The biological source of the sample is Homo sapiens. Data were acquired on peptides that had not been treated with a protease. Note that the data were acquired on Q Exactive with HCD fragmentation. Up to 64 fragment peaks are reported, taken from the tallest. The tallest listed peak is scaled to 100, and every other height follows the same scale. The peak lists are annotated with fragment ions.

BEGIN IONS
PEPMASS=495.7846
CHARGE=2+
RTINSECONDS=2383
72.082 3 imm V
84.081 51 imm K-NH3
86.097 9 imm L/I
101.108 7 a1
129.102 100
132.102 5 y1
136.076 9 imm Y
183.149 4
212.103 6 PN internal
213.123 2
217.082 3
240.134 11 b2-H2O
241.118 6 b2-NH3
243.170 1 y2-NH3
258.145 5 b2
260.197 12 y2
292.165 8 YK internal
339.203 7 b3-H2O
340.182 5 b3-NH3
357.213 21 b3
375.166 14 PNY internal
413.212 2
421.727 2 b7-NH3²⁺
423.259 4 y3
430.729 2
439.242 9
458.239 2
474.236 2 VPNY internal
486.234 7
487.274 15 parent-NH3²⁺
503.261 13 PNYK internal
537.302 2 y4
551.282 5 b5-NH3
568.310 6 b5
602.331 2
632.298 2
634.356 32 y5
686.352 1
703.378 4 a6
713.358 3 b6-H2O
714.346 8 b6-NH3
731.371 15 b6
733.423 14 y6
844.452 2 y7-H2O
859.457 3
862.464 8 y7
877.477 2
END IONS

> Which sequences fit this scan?
KEVPNYKL
Assignment confidence: 99%

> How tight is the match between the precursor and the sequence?
From the calculated m/z, 495.7846, an error of +0.1 ppm follows.